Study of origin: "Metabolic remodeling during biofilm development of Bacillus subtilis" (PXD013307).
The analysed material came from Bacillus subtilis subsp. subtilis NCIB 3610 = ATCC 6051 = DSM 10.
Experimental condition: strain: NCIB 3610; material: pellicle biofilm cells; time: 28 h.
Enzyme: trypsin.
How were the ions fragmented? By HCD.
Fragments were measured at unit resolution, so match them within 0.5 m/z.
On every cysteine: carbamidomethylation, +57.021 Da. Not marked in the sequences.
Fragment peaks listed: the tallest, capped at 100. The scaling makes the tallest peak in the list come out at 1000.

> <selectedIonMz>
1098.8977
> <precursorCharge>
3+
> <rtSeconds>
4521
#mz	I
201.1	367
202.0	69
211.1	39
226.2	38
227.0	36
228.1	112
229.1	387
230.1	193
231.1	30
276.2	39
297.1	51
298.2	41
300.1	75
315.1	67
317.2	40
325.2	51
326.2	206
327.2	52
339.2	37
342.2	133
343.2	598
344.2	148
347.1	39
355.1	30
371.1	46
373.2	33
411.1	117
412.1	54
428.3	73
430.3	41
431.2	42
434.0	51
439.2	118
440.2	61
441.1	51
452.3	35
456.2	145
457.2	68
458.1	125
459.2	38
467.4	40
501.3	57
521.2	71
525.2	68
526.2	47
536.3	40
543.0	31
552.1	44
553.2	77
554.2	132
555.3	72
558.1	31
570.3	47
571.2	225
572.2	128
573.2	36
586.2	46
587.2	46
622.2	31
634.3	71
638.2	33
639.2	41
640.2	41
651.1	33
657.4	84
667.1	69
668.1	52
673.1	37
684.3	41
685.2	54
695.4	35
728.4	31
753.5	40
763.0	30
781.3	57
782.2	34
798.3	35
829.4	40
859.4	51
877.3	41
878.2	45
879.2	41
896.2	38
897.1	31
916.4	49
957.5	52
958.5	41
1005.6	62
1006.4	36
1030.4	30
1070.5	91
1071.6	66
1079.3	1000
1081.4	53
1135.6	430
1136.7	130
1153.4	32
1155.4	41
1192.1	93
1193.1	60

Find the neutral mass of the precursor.
(m/z − 1.00728) × 3 = 3293.671 Da.

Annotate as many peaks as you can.
276.2 → y2
347.1 → y3
521.2 → y5
634.3 → y6
1005.6 → y9
1135.6 → y20++
1192.1 → y21++
229.1 → b2
342.2 → b3
456.2 → b4
571.2 → b5
684.3 → b6
798.3 → b7
554.2 → b5-NH3
201.1 → a2
439.2 → b4-NH3 or y8++
1006.4 → y9 isotope

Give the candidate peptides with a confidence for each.
- DILNDINDILPLDLFSTETFKNELSSAEK: 0.99

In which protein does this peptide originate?
Toxin YqcG (yqcG, P45942), residues 124 to 152.

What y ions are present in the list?
y2, y3, y5, y6, y9, y20 and y21.

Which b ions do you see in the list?
b2, b3, b4, b5, b6 and b7.